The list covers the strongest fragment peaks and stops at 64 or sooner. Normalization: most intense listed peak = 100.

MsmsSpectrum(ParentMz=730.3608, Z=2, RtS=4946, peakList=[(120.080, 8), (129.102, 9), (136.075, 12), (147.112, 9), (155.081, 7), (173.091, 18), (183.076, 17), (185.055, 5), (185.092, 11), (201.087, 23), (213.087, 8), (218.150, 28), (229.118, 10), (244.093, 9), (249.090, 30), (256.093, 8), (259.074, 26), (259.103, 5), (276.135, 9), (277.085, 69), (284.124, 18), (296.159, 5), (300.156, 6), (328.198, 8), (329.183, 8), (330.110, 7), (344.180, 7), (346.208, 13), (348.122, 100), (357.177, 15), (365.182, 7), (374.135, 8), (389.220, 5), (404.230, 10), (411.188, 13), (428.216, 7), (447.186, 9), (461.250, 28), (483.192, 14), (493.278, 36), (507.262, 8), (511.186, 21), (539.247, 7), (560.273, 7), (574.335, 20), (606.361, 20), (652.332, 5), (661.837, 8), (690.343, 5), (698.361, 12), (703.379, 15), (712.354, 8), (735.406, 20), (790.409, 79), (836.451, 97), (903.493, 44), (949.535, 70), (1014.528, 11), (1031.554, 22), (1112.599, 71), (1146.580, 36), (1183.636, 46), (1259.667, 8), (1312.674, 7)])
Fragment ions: 147.112 [y1 +K] | 218.150 [y2 +A] | 346.208 [y3 +Q] | 493.278 [y4 +F] | 606.361 [y5 +I] | 735.406 [y6 +E] | 836.451 [y7 +T] | 949.535 [y8 +I] | 1112.599 [y9 +Y] | 1183.636 [y10 +A] | 1312.674 [y11 +E] | 277.085 [b2 +M(ox)E] | 348.122 [b3 +A] | 511.186 [b4 +Y] | 129.102 [y1-H2O] | 328.198 [y3-H2O] | 329.183 [y3-NH3] | 213.087 [b2-CH4SO] | 259.074 [b2-H2O] | 284.124 [b3-CH4SO] | 330.110 [b3-H2O] | 447.186 [b4-CH4SO] | 560.273 [b5-CH4SO] | 249.090 [a2] | 483.192 [a4] | 698.361 [parent-CH4SO 2+] | 173.091 [internal EA-CO] | 183.076 [internal EA-H2O] | 201.087 [internal EA] | 276.135 [internal FQ] | 344.180 [internal ITE] | 389.220 [internal IFQ] | 120.080 [F immonium] | 136.075 [Y immonium]
Sequence: M(ox)EAYITEIFQAK
Confidence in the match: 0.99
Modifications: oxidation on M1
Formula: C66H102N14O21S
Theoretical neutral mass: 1458.7065 Da
Precursor error: +0.4 ppm
Explained intensity: 67%
Cleavages seen: 11 of 11

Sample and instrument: Organism(s): Lathyrus oleraceus. Conditions of this sample: material: chloroplast membrane fraction; extract: sucrose gradient membrane fraction, in-gel tryptic digest. Cleaved with trypsin. Mass spectrometer: Orbitrap Eclipse.